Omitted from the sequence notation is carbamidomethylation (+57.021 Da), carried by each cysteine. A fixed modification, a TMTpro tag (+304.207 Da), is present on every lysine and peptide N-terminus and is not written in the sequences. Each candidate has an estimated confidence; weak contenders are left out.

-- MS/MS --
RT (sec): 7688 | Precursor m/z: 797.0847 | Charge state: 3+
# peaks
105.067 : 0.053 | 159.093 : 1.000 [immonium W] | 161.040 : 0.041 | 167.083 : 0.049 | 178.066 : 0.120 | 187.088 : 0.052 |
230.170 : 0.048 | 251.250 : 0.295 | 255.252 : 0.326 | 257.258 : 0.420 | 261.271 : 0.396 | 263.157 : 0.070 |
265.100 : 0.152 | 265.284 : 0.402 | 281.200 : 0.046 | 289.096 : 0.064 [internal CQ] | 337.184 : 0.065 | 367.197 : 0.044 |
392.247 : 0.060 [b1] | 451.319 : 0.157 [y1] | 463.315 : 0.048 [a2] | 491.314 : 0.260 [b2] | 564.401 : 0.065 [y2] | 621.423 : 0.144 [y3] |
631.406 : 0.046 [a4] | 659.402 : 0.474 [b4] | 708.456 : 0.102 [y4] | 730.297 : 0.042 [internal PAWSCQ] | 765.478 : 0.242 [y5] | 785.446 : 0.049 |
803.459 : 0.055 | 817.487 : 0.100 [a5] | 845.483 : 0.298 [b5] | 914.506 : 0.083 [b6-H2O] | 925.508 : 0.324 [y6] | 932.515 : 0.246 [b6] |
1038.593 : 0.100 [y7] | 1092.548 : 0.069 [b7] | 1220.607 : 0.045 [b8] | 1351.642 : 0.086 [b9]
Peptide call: SVPAWSCQMICGSGLK - 99%
Theoretical neutral mass: 2388.2249 Da
Error: +3.1 ppm
Bond coverage: 14 of 15
Protein: Acetyl-CoA acetyltransferase, cytosolic (LOC100760000, G3HGP4)
Residues: 82-97
Taxon: Cricetulus griseus
Measured neutral mass: 2388.232 Da
Specificity: one end was not made by the enzyme

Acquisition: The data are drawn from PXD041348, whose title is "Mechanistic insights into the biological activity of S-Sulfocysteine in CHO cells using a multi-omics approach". The origin of the sample is Cricetulus griseus. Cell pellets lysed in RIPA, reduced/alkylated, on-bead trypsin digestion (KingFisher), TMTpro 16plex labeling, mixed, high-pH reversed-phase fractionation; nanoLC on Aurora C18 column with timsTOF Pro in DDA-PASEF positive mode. Sample conditions: run type: fraction series; strain: CHO-K1 GS; material: cells; extract: tryptic peptides, high pH reversed-phase fraction; fraction: fraction 4. The proteins had been digested by trypsin. Mass spectrometer used: timsTOF Pro.